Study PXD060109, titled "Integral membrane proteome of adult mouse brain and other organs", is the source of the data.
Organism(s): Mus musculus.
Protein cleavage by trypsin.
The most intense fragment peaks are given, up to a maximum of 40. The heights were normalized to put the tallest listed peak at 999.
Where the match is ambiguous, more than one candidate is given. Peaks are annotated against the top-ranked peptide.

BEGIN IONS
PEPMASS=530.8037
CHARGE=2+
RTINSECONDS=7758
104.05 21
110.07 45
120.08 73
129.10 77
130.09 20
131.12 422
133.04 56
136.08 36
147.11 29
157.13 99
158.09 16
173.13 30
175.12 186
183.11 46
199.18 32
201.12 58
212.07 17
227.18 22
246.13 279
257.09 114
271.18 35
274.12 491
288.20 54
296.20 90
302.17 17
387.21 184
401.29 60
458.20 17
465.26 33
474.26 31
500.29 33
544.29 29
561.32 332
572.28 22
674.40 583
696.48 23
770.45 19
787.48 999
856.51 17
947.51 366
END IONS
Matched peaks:
133.04: Imm-C(cam)
158.09: y1-NH3
175.12: y1
199.18: internal-LL-CO
227.18: internal-LL
246.13: a2
271.18: y2-NH3
274.12: b2
288.20: y2
387.21: b3
401.29: y3
474.26: y7^2
500.29: b4
544.29: y4-NH3
561.32: y4
674.40: y5
770.45: y6-NH3
787.48: y6
947.51: y7
Likeliest peptide: LC[+57.0215]LLC[+57.0215]LLR, 0.99
Elemental formula: C46H85N13O11S2
Monoisotopic mass: 1059.5933 Da
Error: -0.4 ppm
Explained intensity: 74%
Backbone bonds with an ion: 7 of 7
Source protein: Solute carrier family 22 (organic cation transporter), member 26 (Slc22a26, Q91WJ2)
Taxon: Mus musculus
Stretches of unproven order: none